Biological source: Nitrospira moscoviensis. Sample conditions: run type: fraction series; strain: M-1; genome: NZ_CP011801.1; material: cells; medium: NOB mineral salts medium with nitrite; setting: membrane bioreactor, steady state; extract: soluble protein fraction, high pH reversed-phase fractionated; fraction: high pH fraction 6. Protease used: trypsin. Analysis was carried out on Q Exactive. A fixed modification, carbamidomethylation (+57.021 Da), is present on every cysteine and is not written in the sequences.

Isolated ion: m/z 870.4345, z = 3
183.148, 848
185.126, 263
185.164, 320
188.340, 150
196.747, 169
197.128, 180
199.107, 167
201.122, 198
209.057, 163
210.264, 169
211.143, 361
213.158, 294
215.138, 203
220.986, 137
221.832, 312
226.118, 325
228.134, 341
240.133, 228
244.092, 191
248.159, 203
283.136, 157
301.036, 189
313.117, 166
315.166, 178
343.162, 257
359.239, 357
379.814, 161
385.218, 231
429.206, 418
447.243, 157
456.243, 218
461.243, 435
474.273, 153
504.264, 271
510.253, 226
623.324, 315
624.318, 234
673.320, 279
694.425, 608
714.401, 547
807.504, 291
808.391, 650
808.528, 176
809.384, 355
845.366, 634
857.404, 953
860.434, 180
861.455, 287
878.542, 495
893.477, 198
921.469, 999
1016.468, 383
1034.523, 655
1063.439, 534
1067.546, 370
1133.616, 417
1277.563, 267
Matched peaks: 248.159 = y2, 510.253 = y4, 673.320 = y5, 845.366 = y7, 1063.439 = y9, 201.122 = b2, 808.391 = b8, 921.469 = b9, 461.243 = b9^2, 1133.616 = b11, 893.477 = a9, 315.166 = internal LSGG
Putative peptide: ISHGLNADILVLSGGVSMGDYDFTK
How sure: probable, 90%
Also possible: nothing close
Modified residues: none
Calculated mass: 2608.2843 Da
Bond coverage: 9 of 24
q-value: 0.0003
Order not shown by the fragments: I1-S2, H3-D8, L10-V11, L12-V16, S17-M18, G19-D20, D22-F23, T24-K25